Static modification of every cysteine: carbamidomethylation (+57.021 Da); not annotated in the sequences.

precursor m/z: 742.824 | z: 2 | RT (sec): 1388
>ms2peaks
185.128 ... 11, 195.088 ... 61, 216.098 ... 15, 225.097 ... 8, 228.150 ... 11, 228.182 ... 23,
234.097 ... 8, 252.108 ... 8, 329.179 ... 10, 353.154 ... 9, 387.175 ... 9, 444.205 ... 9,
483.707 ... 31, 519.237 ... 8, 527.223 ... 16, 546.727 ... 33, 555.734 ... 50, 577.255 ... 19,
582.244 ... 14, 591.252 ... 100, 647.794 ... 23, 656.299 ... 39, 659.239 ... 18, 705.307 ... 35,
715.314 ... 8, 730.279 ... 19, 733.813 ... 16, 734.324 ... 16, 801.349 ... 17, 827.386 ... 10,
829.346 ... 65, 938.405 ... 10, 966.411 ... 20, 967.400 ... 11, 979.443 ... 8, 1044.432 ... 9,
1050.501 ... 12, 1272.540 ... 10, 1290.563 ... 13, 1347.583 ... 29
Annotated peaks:
519.237,y6
656.299,y7
1290.563,y13
1347.583,y14
195.088,b2
252.108,b3
659.239,b6
730.279,b7
829.346,b8
966.411,b9
483.707,b9++
527.223,b10++
555.734,b11++
591.252,b12++
647.794,b13++
705.307,b14++
1272.540,y13-H2O
234.097,b3-H2O
546.727,b11-H2O++
582.244,b12-H2O++
801.349,a8
938.405,a9
733.813,parent-H2O++
185.128,int. AL
216.098,int. SGA
225.097,int. HS
329.179,int. SGAL
353.154,int. HSGA
Putative IDs:
- HGGYEDAVHSGALDG: very strong
Monoisotopic mass: 1483.6328 Da | Share of listed intensity explained: 83% | Protein match: T-complex protein 1 subunit alpha (TCP1, A0A3Q2HLJ5) | Observed mass: 1483.633 Da

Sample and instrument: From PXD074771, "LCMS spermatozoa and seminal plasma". Species of origin: Equus caballus. Sample conditions: material: spermatozoa (semen pellet). The sample was digested using trypsin. Spectra were acquired by HCD fragmentation; the instrument was Q Exactive HF.